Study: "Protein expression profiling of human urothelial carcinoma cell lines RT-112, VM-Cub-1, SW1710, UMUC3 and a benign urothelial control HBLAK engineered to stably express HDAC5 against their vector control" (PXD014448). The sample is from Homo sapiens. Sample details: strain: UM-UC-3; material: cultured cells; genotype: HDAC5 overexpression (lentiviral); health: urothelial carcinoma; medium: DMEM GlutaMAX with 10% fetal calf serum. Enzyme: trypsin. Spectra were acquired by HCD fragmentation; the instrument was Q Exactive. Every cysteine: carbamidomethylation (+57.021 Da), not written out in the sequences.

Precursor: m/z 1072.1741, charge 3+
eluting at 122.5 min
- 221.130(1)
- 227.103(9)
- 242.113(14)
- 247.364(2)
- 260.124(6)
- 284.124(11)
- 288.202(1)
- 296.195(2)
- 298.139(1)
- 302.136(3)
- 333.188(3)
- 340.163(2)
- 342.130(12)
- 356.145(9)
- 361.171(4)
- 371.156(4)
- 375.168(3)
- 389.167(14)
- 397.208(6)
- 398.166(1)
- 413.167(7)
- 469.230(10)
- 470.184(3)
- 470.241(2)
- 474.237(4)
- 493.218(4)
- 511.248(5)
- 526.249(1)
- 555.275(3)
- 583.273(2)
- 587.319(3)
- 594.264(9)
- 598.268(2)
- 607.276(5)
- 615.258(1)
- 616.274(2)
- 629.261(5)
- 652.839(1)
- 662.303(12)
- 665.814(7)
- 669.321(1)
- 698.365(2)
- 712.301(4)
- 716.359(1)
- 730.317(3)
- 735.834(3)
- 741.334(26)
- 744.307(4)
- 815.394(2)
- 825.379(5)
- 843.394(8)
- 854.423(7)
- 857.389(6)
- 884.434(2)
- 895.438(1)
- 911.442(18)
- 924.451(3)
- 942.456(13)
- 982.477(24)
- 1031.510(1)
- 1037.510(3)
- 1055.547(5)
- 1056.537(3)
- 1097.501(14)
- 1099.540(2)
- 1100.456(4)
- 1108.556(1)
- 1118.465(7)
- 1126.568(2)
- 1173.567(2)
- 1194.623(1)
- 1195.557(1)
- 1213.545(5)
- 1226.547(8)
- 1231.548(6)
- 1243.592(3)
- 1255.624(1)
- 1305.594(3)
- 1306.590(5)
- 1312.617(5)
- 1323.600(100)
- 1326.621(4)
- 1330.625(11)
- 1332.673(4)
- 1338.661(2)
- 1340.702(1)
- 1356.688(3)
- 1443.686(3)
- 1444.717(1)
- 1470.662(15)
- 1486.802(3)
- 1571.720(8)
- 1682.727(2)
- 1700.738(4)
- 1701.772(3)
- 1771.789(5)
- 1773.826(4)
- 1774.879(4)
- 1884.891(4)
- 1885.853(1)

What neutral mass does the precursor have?
3213.500 Da; that is (m/z − 1.00728) times 3.

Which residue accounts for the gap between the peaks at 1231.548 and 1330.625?
Observed 99.077, residue mass 99.068, matched to valine (V).

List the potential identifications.
1) STAEPEEICTLVIAETFPEDAGIFTCSAR, probability 99%

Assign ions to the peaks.
* 333.188 = y3
* 493.218 = y4
* 594.264 = y5
* 741.334 = y6
* 854.423 = y7
* 911.442 = y8
* 982.477 = y9
* 1097.501 = y10
* 1226.547 = y11
* 1323.600 = y12
* 662.303 = y12²⁺
* 1470.662 = y13
* 735.834 = y13²⁺
* 1571.720 = y14
* 1700.738 = y15
* 1771.789 = y16
* 1884.891 = y17
* 1099.540 = y20²⁺
* 260.124 = b3
* 389.167 = b4
* 615.258 = b6
* 744.307 = b7
* 857.389 = b8
* 1118.465 = b10
* 1231.548 = b11
* 1330.625 = b12
* 1443.686 = b13
* 1305.594 = y12-H2O
* 1306.590 = y12-NH3
* 1682.727 = y15-H2O
* 242.113 = b3-H2O
* 371.156 = b4-H2O
* 1100.456 = b10-H2O
* 1213.545 = b11-H2O
* 1312.617 = b12-H2O
* 361.171 = a4
* 227.103 = EP internal
* 284.124 = TAE-H2O internal
* 298.139 = AEP internal
* 302.136 = TAE internal
* 342.130 = PED internal
* 356.145 = EPE internal
* 375.168 = ICT internal
* 413.167 = PEDA internal
* 469.230 = PEEI internal
* 470.184 = PEDAG internal
* 474.237 = CTLV internal
* 583.273 = PEDAGI internal
* 629.261 = PEEIC internal

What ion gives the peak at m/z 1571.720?
Ion y14 is the peak at m/z 1571.720: the last 14 residues (TFPEDAGIFTCSAR), charge 1+.

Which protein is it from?
Palladin (PALLD, Q8WX93), residues 496 to 524.